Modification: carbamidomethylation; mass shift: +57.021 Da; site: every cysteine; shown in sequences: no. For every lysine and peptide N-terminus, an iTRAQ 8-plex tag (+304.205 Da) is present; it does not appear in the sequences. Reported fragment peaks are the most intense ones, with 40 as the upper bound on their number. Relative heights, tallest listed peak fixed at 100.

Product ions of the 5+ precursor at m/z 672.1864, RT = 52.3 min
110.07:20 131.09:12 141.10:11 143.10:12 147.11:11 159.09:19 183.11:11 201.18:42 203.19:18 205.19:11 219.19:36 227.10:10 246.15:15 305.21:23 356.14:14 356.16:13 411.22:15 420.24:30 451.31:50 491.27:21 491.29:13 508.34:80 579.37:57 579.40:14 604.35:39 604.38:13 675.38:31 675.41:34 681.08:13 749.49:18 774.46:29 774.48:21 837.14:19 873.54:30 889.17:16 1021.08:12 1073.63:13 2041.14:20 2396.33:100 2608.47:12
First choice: DALAVVAEVAHKVEPEEIVGIAGK (0.99)
Modified residues: only the fixed ones; Elemental formula: C130[13C]21H254N37[15N]3O44; Precursor error: -15.7 ppm; Explained intensity: 63%; Cleavages seen: 15 of 23; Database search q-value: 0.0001; Protein: NADH dehydrogenase [ubiquinone] iron-sulfur protein 1, mitochondrial (Ahy_B03g062966, A0A444ZVU5); Location: 275-298; Taxon: Arachis hypogaea
Explained peaks:
m/z 110.07: immonium H
m/z 227.10: internal EP
m/z 305.21: tag ion
m/z 420.24: b1
m/z 451.31: y1
m/z 491.27: b2
m/z 508.34: y2
m/z 579.37: y3
m/z 604.35: b3
m/z 675.41: b4
m/z 681.08: b14^3+
m/z 749.49: y5
m/z 774.46: b5
m/z 837.14: b18^3+
m/z 873.54: b6
m/z 889.17: b20^3+
m/z 1073.63: b8
m/z 2396.33: b17
m/z 2608.47: b19

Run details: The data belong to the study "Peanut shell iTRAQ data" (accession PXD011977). Derived from Arachis hypogaea. Sample conditions: run type: fraction series; material: shell; extract: high-pH reversed-phase peptide fraction; itraq channels: mixed treatment conditions. Protein digestion was performed with trypsin. The experiment used TripleTOF 5600 as its mass spectrometer.